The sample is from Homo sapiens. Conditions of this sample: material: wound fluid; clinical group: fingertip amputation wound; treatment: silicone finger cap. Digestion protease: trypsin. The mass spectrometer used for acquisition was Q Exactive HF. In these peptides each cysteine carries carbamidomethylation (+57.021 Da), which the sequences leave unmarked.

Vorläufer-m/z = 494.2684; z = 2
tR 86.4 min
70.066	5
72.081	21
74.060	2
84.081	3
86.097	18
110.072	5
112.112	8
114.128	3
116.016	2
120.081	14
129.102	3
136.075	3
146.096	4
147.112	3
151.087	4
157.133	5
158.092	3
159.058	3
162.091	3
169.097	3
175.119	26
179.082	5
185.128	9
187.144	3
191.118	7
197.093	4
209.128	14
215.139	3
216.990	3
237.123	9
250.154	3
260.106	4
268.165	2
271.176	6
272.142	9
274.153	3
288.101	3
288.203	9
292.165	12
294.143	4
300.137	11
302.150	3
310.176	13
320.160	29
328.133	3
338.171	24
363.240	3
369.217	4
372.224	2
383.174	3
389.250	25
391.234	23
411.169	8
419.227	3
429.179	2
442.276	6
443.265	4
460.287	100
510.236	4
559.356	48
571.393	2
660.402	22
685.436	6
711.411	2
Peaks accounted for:
y1: 175.12
y2: 288.20
y3: 389.25
y4: 460.29
y5: 559.36
y6: 660.40
b3: 328.13
b4: 429.18
y1-NH3: 158.09
y2-NH3: 271.18
y3-NH3: 372.22
y4-H2O: 442.28
y4-NH3: 443.27
b4-H2O: 411.17
b5-H2O: 510.24
a3: 300.14
int(TL-CO): 187.14
int(TL): 215.14
P immonium: 70.07
V immonium: 72.08
T immonium: 74.06
L/I immonium: 86.10
Candidate: (ac)-MPGTVATLR
Certainty: 0.99
Other candidates: none close
Modifications: acetylation on the N-terminus; Formula: C42H74N12O13S; Monoisotopic mass: 986.5219 Da; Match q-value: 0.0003; Organism: Homo sapiens; Precursor neutral mass: 986.522 Da; Residues the ladder does not order: M1-G3